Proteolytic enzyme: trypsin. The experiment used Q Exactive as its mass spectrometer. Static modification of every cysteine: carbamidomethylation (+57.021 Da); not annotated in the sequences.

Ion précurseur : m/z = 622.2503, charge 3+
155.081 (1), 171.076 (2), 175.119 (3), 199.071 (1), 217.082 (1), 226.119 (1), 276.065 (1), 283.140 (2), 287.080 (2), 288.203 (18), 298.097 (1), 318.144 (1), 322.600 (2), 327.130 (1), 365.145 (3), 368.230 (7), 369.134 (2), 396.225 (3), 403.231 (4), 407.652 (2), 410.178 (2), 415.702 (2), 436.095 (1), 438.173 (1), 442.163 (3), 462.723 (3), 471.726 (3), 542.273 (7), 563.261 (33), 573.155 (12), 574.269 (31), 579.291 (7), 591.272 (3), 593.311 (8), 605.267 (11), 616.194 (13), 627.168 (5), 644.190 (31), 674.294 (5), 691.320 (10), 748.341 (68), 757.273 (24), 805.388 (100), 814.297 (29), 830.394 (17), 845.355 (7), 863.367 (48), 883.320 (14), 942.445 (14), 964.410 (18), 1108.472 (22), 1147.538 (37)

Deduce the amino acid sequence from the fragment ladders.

Precursor: m/z 622.2503; charge: 3+; neutral mass: 1863.729 Da.

y ions read from the C-terminal end; the starting point is water plus a proton (19.018):
y1 175.119: +156.101 = R
y2 288.203: +113.084 = L/I
y3 403.231: +115.028 = D
y4 563.261: +160.030 = C(+57.02)
y5 691.320: +128.059 = Q
y6 748.341: +57.021 = G
y7 863.367: +115.026 = a gap consistent with D
y8 964.410: +101.043 = T
y10 1108.472: +144.062 = a gap, perhaps G + S
Step from the last y ion to MH+: 756.26 = residues not identified by this step

Reading the b ions from the N-terminus, with a proton (1.007) as the start:
b2 276.065: +275.058 = a gap, perhaps C(+57.02) + D
b3 436.095: +160.030 = C(+57.02)
b4 573.155: +137.060 = H
b5 644.190: +71.035 = A
b6 757.273: +113.083 = L/I
b7 814.297: +57.024 = G

Between the cleavages of b 814.297 and y 964.410, by the precursor mass: 87.04 = S

So far the sequence reads <gap 275.058>CHALGST<gap 115.026>GQCDLR, with masses in place of the unread parts. I and L are not distinguished.

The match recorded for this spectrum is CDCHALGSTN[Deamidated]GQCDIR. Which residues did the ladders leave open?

275.058: C[Carbamidomethyl]D, 275.058 by calculation
115.026: N[Deamidated], 115.027 by calculation
Total: 1863.730 Da calculated, 1863.729 Da from the precursor.

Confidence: confident
Ions assigned: {"175.12": "y(1)", "199.07": "int(TN[Deamidated]-H2O)", "217.08": "int(TN[Deamidated])", "276.07": "b(2)", "287.08": "b(4)(2+)", "288.20": "y(2)", "298.10": "int(CH)", "322.60": "b(5)(2+)", "369.13": "int(CHA)", "403.23": "y(3)", "407.65": "b(7)(2+)", "436.10": "b(3)", "442.16": "b(8)-H2O(2+)", "563.26": "y(4)", "573.16": "b(4)", "616.19": "a(5)", "644.19": "b(5)", "674.29": "y(5)-NH3", "691.32": "y(5)", "748.34": "y(6)", "757.27": "b(6)", "814.30": "b(7)", "845.36": "y(7)-H2O", "863.37": "y(7)", "883.32": "b(8)-H2O", "964.41": "y(8)", "1108.47": "y(10)"}